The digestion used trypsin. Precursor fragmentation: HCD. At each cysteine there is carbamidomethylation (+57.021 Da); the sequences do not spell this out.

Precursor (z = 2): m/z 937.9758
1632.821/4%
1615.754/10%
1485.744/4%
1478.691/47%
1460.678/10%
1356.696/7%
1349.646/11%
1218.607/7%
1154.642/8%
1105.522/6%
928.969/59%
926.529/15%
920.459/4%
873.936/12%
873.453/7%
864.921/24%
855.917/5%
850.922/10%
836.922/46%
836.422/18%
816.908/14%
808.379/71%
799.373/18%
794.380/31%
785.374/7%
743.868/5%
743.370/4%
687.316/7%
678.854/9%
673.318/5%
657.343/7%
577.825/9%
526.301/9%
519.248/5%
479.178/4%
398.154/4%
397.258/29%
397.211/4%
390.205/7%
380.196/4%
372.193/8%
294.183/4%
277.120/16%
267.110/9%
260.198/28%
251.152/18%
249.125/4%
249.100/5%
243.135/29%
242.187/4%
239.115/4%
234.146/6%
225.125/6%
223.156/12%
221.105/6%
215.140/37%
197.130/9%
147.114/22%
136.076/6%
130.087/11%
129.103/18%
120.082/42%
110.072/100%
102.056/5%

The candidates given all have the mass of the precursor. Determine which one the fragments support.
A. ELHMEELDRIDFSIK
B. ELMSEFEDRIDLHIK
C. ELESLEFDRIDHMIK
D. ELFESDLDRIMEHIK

It is D, ELFESDLDRIMEHIK.

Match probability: 99%
Peak identities:
102.056 a1
110.072 H immonium
120.082 F immonium
129.103 y1-H2O
130.087 y1-NH3
147.114 y1
215.140 a2
223.156 internal-HI-CO
225.125 b2-H2O
239.115 internal-EH-CO
242.187 y2-H2O
243.135 b2
249.100 internal-EH-H2O
249.125 internal-FE-CO
251.152 internal-HI
260.198 y2
267.110 internal-EH
277.120 internal-FE
372.193 b3-H2O
380.196 internal-EHI
390.205 b3
397.258 y3
398.154 internal-MEH
479.178 internal-FESD
519.248 b4
526.301 y4
577.825 y9++
657.343 y5
678.854 y11++
743.370 y12++
743.868 y12++ M+1
799.373 b13-H2O++
808.379 b13++
816.908 y13++
855.917 b14-H2O++
864.921 b14++
873.453 y14++
926.529 y7
928.969 precursor-H2O++
1105.522 b9
1154.642 y9
1218.607 b10
1349.646 b11
1356.696 y11
1460.678 b12-H2O
1478.691 b12
1485.744 y12
1615.754 b13
1632.821 y13